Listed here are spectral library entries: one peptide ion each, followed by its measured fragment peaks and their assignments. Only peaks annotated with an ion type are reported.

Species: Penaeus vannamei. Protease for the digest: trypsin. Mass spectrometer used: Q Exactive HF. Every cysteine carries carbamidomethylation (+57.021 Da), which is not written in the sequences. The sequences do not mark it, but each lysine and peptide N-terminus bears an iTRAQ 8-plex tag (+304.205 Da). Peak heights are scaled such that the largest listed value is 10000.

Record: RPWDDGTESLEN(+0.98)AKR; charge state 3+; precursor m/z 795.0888
Mz=175.118 | I=10000 | annotation=y1
Mz=339.729 | I=8056 | annotation=y3++
Mz=397.244 | I=2387 | annotation=y4++
Mz=461.307 | I=3566 | annotation=b1
Mz=487.745 | I=2955 | annotation=b5++
Mz=561.820 | I=1726 | annotation=y7++
Mz=678.452 | I=2089 | annotation=y3
Mz=705.374 | I=3676 | annotation=y10++
Mz=722.370 | I=1632 | annotation=b10-H2O++
Mz=789.408 | I=4521 | annotation=precursor-NH3+++
Mz=859.472 | I=3939 | annotation=b4
Mz=974.503 | I=3860 | annotation=b5
Mz=1031.512 | I=2466 | annotation=b6
Estimated probability: 98%